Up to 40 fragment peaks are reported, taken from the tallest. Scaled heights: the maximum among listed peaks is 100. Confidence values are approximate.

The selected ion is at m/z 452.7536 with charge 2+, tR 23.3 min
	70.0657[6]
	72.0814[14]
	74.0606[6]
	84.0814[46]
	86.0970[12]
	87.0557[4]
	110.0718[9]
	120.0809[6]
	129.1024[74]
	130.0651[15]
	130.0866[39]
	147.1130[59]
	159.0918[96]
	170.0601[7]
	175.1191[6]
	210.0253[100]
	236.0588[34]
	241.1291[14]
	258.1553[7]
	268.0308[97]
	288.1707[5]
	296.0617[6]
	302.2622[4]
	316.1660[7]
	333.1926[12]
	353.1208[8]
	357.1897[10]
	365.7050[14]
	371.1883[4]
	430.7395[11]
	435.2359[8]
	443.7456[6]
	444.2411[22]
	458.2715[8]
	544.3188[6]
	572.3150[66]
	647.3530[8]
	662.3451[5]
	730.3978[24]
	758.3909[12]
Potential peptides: {"TRLSNWK": "confident"}
Formula: C40H65N13O11
Precursor error: -0.0 ppm
Share of listed intensity explained: 59%
Cleavages seen: 4 of 6
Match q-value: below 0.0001
Stretches of unproven order: T1-R2, L3-S4
Peak labels: 74.06 [a1]; 84.08 [immonium K-17]; 86.10 [immonium L/I]; 87.06 [immonium N]; 129.10 [y1-18]; 130.09 [y1-17]; 147.11 [y1]; 159.09 [immonium W]; 241.13 [b2-17]; 258.16 [b2]; 316.17 [y2-17]; 333.19 [y2]; 371.19 [b6-17^2]; 443.75 [p-18^2]; 444.24 [p-17^2]; 458.27 [b4]; 544.32 [a5]; 572.32 [b5]; 647.35 [y5]; 730.40 [a6]; 758.39 [b6]

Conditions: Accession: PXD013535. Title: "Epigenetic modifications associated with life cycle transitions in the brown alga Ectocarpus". The sample derives from Ectocarpus siliculosus. The sample was digested using trypsin. MS instrument: Q Exactive HF-X | fragmentation: HCD.